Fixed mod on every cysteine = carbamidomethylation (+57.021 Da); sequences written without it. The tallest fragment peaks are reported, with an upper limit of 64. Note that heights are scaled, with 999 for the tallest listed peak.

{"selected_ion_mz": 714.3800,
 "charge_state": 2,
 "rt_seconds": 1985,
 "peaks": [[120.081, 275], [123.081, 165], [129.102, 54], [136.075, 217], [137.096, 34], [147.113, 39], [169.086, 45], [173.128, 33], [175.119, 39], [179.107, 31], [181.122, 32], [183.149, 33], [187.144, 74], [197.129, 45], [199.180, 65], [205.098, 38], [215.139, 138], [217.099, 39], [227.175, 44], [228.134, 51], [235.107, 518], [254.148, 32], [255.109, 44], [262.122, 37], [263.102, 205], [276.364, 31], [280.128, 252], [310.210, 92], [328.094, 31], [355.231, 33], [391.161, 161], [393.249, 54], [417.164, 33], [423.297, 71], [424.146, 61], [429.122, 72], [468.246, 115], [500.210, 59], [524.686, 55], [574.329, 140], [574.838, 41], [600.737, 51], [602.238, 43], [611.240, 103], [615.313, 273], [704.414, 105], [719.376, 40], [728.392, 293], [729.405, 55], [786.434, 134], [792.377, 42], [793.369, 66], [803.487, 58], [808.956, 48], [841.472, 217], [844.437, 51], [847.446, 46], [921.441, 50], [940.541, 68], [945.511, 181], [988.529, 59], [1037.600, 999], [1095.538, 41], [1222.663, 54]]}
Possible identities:
1. N[Deamidated]FQPVIIFSFSK | secure
PTMs: deamidation on N1
Formula: C70H102N14O18
Mass error: -2.9 ppm
Share of listed intensity explained: 52%
Bond coverage: 7 of 11
Taxon: Homo sapiens
Observed mass: 1426.745 Da
Residues the ladder does not order: N1-F2, V5-I6, S9-S11
Matched peaks:
* 120.081 = imm. F
* 129.102 = y1-H2O
* 147.113 = y1
* 197.129 = internal PV
* 199.180 = internal II-CO
* 227.175 = internal II
* 235.107 = a2
* 263.102 = b2
* 310.210 = internal PVI
* 391.161 = b3
* 423.297 = internal PVII
* 468.246 = y4
* 574.329 = y10-H2O++
* 615.313 = y5
* 728.392 = y6
* 940.541 = y8
* 1037.600 = y9

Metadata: Source species: Homo sapiens. Sample conditions: run type: fraction series; strain: HEK293; material: cells; fraction: 08. Enzymatic digestion was performed using trypsin. Fragmentation method: HCD.